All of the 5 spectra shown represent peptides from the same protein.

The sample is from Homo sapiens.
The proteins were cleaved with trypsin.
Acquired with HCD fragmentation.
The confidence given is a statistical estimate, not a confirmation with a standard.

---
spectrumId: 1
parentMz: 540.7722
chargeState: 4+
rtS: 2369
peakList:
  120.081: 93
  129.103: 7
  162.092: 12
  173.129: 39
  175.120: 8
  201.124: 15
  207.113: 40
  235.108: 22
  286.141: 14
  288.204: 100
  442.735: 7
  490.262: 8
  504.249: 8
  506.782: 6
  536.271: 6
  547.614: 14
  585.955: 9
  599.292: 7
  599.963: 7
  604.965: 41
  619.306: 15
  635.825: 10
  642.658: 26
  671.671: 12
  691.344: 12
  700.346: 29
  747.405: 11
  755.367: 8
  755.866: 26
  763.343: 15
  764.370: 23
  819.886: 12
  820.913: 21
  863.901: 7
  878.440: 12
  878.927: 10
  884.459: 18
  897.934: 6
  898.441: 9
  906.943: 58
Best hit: FSIGDLQEEEKHKESDLR, 0.99
Assigned peaks: y1 (175.120), y2 (288.204), y4 (490.262), y5 (619.306), y6 (747.405), y7 (884.459), y7^2 (442.735), y8^2 (506.782), y10^2 (635.825), y11^2 (700.346), y12^2 (764.370), y13^2 (820.913), y13^3 (547.614), y14^2 (878.440), y14^3 (585.955), y15^2 (906.943), y15^3 (604.965), y16^3 (642.658), y17^3 (671.671), b2 (235.108), y11-H2O^2 (691.344), y12-H2O^2 (755.367), y12-NH3^2 (755.866), y15-H2O^2 (897.934), a2 (207.113), prec-H2O^4 (536.271), int SI-CO (173.129), int SI (201.124), int IGD (286.141), imm. F (120.081), y15-H2O^2 isotope (898.441)

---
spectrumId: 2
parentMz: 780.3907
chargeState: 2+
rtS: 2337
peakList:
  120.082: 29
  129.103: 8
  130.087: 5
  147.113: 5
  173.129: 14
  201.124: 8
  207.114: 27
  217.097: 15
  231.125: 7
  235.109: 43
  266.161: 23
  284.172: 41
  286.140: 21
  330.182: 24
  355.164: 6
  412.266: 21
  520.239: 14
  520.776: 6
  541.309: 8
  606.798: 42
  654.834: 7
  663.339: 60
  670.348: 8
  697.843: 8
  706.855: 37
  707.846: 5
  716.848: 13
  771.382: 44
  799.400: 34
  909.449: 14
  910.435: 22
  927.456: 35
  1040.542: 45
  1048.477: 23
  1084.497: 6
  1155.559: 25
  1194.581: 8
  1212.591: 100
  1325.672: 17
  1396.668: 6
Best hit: FSIGDLQEEEKHK, 0.99
Assigned peaks: y1 (147.113), y2 (284.172), y3 (412.266), y4 (541.309), y5 (670.348), y6 (799.400), y7 (927.456), y8 (1040.542), y8^2 (520.776), y9 (1155.559), y10 (1212.591), y10^2 (606.798), y11 (1325.672), y11^2 (663.339), y12^2 (706.855), b2 (235.109), b5 (520.239), y1-H2O (129.103), y1-NH3 (130.087), y2-H2O (266.161), y7-H2O (909.449), y7-NH3 (910.435), y10-H2O (1194.581), y11-NH3^2 (654.834), y12-H2O^2 (697.843), b2-H2O (217.097), b3-H2O (330.182), a2 (207.114), prec-H2O^2 (771.382), int SI-CO (173.129), int SI (201.124), int IGD (286.140), imm. F (120.082)

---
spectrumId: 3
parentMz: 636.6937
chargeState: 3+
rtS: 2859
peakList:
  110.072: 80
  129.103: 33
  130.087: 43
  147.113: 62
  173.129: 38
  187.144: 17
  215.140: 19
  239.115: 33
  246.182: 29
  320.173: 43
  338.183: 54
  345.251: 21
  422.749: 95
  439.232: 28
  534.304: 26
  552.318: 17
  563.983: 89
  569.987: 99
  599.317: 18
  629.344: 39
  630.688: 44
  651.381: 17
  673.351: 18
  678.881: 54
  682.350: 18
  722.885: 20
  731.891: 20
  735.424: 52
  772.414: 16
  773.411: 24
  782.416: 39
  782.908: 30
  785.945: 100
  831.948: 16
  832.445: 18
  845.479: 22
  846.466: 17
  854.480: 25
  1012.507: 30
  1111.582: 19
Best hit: SLHTLVGQLDLRDDVVK, 0.99
Assigned peaks: y1 (147.113), y2 (246.182), y3 (345.251), y3^2 (173.129), y7^2 (422.749), y11^2 (629.344), y12^2 (678.881), y13^2 (735.424), y14^2 (785.945), y15^2 (854.480), y15^3 (569.987), b3 (338.183), b4 (439.232), b5 (552.318), b6 (651.381), b14^2 (782.416), b15^2 (831.948), y1-H2O (129.103), y1-NH3 (130.087), y15-H2O^2 (845.479), b3-H2O (320.173), b5-H2O (534.304), b14-H2O^2 (773.411), prec-H2O^3 (630.688), int TL-CO (187.144), int TL (215.140), int HT (239.115), imm. H (110.072), b15^2 isotope (832.445)

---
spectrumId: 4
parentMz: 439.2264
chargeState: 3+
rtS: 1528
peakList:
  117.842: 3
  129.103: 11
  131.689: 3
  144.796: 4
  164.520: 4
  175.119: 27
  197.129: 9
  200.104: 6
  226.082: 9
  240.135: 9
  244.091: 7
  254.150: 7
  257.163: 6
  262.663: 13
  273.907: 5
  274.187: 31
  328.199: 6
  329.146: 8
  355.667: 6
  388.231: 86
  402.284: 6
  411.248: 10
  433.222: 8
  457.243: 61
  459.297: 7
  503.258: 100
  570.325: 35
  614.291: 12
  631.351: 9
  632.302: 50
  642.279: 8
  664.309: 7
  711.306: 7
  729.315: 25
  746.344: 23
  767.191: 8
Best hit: KQAEINEN[+0.9840]NVR, 0.95
Assigned peaks: y1 (175.119), y2 (274.187), y3 (388.231), y4 (503.258), y5 (632.302), y6 (746.344), b2 (257.163), b3 (328.199), b4 (457.243), b5 (570.325), y5-H2O (614.291), y6-NH3 (729.315), b2-NH3 (240.135), prec-H2O^3 (433.222), int QA (200.104), int NE-H2O (226.082), int NE (244.091), int QAE (329.146)

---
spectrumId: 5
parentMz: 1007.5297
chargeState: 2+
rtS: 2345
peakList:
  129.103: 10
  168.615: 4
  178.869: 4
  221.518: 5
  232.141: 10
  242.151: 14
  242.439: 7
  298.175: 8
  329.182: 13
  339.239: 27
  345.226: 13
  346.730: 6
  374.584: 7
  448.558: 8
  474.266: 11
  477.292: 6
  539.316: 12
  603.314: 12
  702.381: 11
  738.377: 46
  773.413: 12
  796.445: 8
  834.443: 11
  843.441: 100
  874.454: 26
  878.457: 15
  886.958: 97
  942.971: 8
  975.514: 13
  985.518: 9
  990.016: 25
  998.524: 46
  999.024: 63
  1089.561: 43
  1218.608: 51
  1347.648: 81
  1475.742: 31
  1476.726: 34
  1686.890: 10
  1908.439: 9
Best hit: LQSPIKEENTTAVEEIGR, 0.99
Assigned peaks: y2 (232.141), y3 (345.226), y4 (474.266), y5 (603.314), y6 (702.381), y7 (773.413), y8 (874.454), y9 (975.514), y10 (1089.561), y11 (1218.608), y12 (1347.648), y13 (1475.742), y13^2 (738.377), y15^2 (843.441), y16^2 (886.958), b2 (242.151), b3 (329.182), b5 (539.316), b7 (796.445), y15-H2O^2 (834.443), y16-NH3^2 (878.457), prec-H2O^2 (998.524), prec-NH3^2 (999.024), int SPI (298.175), int PIK (339.239)

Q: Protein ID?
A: MAP3K12-binding inhibitory protein 1 (MBIP, Q9NS73).

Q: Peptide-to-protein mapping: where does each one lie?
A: SLHTLVGQLDLRDDVVK (36-52), LQSPIKEENTTAVEEIGR (89-106), FSIGDLQEEEKHK (119-131), FSIGDLQEEEKHKESDLR (119-136), KQAEINENNVR (170-180).

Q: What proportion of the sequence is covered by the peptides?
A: 19% of the sequence (64 out of 344 residues).